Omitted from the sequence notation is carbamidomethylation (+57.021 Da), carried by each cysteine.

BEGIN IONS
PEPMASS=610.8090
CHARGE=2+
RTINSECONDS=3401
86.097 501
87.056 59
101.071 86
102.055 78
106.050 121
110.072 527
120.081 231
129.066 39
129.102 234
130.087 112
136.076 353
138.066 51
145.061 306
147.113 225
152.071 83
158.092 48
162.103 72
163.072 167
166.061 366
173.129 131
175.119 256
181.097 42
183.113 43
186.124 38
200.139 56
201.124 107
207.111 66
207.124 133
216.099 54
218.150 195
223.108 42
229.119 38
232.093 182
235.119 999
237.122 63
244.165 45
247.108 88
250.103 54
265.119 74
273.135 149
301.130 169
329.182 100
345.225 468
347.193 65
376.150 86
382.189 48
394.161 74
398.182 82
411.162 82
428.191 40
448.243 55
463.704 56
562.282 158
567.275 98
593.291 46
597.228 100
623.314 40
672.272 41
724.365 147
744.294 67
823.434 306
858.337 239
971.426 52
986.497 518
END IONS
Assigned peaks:
imm L/I	86.097
imm H	110.072
imm Y	136.076
y1-NH3	158.092
internal VT-CO	173.129
y1	175.119
internal VT-H2O	183.113
internal VT	201.124
a2	207.124
b2	235.119
internal TY-CO	237.122
internal TY-H2O	247.108
internal TY	265.119
internal HY-CO	273.135
internal HY	301.130
y3	345.225
b3	398.182
y9²⁺	562.282
y5	623.314
y6	724.365
y7	823.434
y8	986.497
Putative peptide: PHYVTYDGLR
ID confidence: 99%
Modified residues: none; Elemental formula: C56H81N15O16; Calculated monoisotopic mass: 1219.5986 Da; Share of listed intensity explained: 56%; Bond coverage: 7 of 9; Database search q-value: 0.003; Neutral mass: 1219.603 Da; Termini: one end was not made by the enzyme; Stretches of unproven order: Y6-D7, G8-L9

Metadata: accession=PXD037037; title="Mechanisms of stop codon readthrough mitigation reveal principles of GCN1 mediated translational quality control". Species listed for the study: Caenorhabditis elegans and Homo sapiens. The proteins had been digested by trypsin. The fragmentation method was HCD, and the measurements were made on Q Exactive HF.